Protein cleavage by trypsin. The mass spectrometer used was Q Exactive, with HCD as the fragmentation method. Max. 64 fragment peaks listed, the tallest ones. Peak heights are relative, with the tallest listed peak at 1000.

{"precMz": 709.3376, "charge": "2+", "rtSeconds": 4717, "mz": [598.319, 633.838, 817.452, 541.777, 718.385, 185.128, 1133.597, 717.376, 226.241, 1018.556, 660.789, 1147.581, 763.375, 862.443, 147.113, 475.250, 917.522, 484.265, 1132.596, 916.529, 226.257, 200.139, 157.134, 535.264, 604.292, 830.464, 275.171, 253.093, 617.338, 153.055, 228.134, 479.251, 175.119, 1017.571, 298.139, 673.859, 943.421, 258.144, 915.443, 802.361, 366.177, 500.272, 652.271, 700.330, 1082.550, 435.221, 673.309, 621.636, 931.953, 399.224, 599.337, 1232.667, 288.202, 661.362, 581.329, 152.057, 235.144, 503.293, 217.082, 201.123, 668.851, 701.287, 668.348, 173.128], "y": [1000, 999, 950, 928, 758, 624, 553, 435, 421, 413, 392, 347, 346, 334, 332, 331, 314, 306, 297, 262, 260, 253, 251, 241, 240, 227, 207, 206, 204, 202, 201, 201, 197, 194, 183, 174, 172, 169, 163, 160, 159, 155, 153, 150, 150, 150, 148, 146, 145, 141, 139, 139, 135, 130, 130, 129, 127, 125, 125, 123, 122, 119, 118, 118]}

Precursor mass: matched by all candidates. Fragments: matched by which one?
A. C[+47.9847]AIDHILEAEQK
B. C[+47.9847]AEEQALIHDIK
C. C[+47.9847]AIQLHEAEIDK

A: C[+47.9847]AIDHILEAEQK. How many b and y ions does each candidate match? 13 for A, 3 for B and 5 for C.

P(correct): 0.90
Peak labels: 147.11 (y1) | 275.17 (y2) | 475.25 (y4) | 604.29 (y5) | 717.38 (y6) | 830.46 (y7) | 484.27 (y8(2+)) | 1082.55 (y9) | 541.78 (y9(2+)) | 598.32 (y10(2+)) | 633.84 (y11(2+)) | 701.29 (b6) | 943.42 (b8) | 258.14 (y2-17) | 700.33 (parent-18(2+)) | 366.18 (int. IDH)